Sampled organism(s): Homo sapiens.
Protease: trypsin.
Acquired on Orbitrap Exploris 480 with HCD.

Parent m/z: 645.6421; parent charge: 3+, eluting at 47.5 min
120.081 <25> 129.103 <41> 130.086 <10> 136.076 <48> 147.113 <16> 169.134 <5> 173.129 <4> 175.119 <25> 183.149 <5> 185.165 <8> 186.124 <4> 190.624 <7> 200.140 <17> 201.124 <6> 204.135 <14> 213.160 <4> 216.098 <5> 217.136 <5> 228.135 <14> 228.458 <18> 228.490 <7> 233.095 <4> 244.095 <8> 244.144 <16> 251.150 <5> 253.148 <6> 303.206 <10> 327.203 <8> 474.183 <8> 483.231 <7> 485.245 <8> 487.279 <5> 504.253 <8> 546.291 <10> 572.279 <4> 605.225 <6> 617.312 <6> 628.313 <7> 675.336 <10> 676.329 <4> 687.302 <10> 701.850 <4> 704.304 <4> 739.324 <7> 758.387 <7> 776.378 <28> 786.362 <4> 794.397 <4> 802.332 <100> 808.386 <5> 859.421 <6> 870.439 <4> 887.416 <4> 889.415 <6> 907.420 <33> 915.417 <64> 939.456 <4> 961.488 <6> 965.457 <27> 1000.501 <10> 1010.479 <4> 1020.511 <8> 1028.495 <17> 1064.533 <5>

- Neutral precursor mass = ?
  Result 1933.904 Da; calc: (m/z − 1.00728) × 3.

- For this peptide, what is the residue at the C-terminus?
  That is lysine (K).

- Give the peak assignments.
  147.11 is y1 +K; 204.14 is y2 +G; 303.21 is y3 +V; 546.29 is y5 +NE; 675.34 is y6 +E; 776.38 is y7 +T; 907.42 is y8 +M; 1020.51 is y9 +I; 485.25 is b4; 572.28 is b5 +S; 687.30 is b6 +D; 802.33 is b7 +D; 915.42 is b8 +L; 1028.50 is b9 +I; 129.10 is y1-H2O; 130.09 is y1-NH3; 186.12 is y2-H2O; 889.42 is y8-H2O; 120.08 is b2-NH3(2+); 1010.48 is b9-H2O; 887.42 is a8; 1000.50 is a9; 216.10 is internal-EN-CO; 233.10 is internal-MT; 244.10 is internal-EN; 474.18 is internal-TENE

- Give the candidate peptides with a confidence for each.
  RVNDSDDLIMTENEVGK (confidence 99%)

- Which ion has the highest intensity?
  The peak at m/z 802.332 is assigned to b7, which represents the first 7 residues (RVNDSDD), charge 1+.

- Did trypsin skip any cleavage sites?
  The number of missed sites is 1: after R1.